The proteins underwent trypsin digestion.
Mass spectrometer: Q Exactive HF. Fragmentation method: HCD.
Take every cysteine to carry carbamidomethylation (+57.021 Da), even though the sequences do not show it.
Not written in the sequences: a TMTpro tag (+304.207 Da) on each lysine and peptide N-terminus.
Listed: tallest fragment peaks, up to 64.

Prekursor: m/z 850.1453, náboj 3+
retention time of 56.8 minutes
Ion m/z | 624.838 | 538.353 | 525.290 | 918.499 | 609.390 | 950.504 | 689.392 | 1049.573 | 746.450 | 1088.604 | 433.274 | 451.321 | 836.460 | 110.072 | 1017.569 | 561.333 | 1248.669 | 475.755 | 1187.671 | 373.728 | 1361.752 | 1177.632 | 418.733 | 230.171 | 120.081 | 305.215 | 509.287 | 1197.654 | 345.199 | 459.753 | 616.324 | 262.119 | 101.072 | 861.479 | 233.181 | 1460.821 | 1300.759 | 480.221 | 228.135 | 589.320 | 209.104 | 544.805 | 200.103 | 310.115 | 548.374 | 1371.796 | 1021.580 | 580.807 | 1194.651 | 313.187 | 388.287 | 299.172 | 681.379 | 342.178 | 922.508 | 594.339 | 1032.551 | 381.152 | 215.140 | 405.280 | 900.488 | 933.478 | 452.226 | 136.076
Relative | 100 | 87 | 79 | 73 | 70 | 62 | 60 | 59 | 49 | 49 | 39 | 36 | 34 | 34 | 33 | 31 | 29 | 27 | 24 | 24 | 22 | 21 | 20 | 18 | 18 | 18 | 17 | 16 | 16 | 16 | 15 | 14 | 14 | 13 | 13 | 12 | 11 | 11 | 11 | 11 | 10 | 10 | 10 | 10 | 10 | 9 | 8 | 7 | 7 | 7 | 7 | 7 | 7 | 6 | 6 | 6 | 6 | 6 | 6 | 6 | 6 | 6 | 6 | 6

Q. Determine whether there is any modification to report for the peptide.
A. No, none.

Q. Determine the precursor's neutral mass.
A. That works out to 2547.414 Da: (m/z − 1.00728) × 3.

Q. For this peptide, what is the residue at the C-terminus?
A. It is lysine (K).

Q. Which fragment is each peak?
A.
- y1, 451.321
- y2, 538.353
- y3, 609.390
- y4, 746.450
- y4^2, 373.728
- y5, 861.479
- y6, 918.499
- y6^2, 459.753
- y7, 1017.569
- y7^2, 509.287
- y8, 1088.604
- y8^2, 544.805
- y9, 1187.671
- y9^2, 594.339
- y10, 1300.759
- y11, 1371.796
- b1, 433.274
- b2, 561.333
- b3, 689.392
- b4, 836.460
- b5, 950.504
- b6, 1049.573
- b7, 1177.632
- b8, 1248.669
- b9, 1361.752
- b10, 1460.821
- y6-H2O, 900.488
- b5-NH3, 933.478
- b6-NH3, 1032.551
- a1, 405.280
- a5, 922.508
- a6, 1021.580
- int QA, 200.103
- int HA, 209.104
- int VQ, 228.135
- int FN, 262.119
- int VQA, 299.172
- int GDH, 310.115
- int QAL, 313.187
- int NVQ, 342.178
- int GDHA, 381.152
- imm Q, 101.072
- imm H, 110.072
- imm F, 120.081
- cleaved tag, 305.215

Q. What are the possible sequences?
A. QQQFNVQALVAVGDHASK [99%]

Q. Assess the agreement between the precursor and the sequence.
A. That is an error of +3.4 ppm, since the calculated m/z is 850.1424.